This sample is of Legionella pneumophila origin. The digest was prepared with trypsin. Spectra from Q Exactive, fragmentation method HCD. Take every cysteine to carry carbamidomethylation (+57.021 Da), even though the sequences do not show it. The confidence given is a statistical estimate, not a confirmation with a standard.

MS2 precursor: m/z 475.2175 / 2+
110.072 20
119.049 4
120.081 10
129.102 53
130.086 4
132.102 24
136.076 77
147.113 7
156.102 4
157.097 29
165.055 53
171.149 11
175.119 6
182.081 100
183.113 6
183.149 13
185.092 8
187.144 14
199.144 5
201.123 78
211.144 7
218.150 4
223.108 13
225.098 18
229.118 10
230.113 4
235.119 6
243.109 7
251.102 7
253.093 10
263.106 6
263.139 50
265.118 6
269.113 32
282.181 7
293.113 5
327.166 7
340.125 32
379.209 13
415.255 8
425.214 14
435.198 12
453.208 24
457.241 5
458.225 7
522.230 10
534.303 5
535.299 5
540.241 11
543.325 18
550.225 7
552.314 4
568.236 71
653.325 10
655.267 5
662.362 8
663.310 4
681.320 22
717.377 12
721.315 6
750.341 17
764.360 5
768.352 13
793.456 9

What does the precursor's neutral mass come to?
948.420 Da, where the mass equals 2 times (m/z − 1.00728).

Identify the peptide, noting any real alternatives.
{"DISHDISY": 0.98}

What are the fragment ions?
- imm H, 110.07
- imm Y, 136.08
- y1, 182.08
- a2, 201.12
- internal SH, 225.10
- b2, 229.12
- y2-H2O, 251.10
- internal HD, 253.09
- y2, 269.11
- internal SHD, 340.13
- a4, 425.21
- b4-H2O, 435.20
- b4, 453.21
- a5, 540.24
- b5-H2O, 550.23
- b5, 568.24
- a6, 653.33
- b6-H2O, 663.31
- b6, 681.32
- y6, 721.32
- b7-H2O, 750.34
- b7, 768.35

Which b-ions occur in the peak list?
b2, b4, b5, b6 and b7.

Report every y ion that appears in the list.
y1, y2 and y6.

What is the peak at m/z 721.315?
That's y6 at m/z 721.315, in other words the last 6 residues (SHDISY), charge 1+.

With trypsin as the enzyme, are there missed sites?
No.